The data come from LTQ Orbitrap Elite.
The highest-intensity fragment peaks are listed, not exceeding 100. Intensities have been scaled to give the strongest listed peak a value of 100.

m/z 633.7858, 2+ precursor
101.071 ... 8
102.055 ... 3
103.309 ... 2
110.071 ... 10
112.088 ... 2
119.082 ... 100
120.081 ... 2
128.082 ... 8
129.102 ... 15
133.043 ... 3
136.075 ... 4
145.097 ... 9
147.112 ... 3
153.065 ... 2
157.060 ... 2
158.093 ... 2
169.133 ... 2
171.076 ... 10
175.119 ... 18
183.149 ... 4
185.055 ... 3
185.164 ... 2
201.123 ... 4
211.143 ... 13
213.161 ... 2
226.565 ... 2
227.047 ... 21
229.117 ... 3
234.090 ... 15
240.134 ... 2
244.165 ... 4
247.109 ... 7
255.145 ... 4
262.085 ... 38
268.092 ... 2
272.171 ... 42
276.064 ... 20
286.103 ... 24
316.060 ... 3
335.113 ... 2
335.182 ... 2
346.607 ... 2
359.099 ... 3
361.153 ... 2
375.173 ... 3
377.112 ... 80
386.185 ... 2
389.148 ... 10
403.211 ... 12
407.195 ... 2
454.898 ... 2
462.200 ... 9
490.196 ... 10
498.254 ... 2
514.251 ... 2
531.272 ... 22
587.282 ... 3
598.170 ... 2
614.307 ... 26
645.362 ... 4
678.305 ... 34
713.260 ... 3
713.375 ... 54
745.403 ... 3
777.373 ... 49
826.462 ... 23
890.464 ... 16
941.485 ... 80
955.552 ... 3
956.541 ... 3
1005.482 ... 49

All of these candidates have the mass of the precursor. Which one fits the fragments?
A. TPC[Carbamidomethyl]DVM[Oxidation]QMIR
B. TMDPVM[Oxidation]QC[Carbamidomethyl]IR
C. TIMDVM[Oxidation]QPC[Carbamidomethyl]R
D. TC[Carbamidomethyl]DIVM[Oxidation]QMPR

D. b and y ions matched in the spectrum: 1 for A, 1 for B, 1 for C and 11 for D.

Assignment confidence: near certain
Assigned peaks: 175.119 (y(1)), 272.171 (y(2)), 403.211 (y(3)), 531.272 (y(4)), 678.305 (y(5)), 777.373 (y(6)), 890.464 (y(7)), 1005.482 (y(8)), 262.085 (b(2)), 377.112 (b(3)), 490.196 (b(4)), 158.093 (y(1)-17), 255.145 (y(2)-17), 386.185 (y(3)-17), 614.307 (y(5)-64), 713.375 (y(6)-64), 826.462 (y(7)-64), 941.485 (y(8)-64), 359.099 (b(3)-18), 234.090 (a(2)), 462.200 (a(4)), 185.164 (int. IV-28), 201.123 (int. DI-28), 213.161 (int. IV), 229.117 (int. DI), 247.109 (int. VM[Oxidation]), 276.064 (int. C[Carbamidomethyl]D), 375.173 (int. VM[Oxidation]Q), 389.148 (int. C[Carbamidomethyl]DI), 101.071 (Imm-Q), 112.088 (Imm-R-17), 133.043 (Imm-C(cam))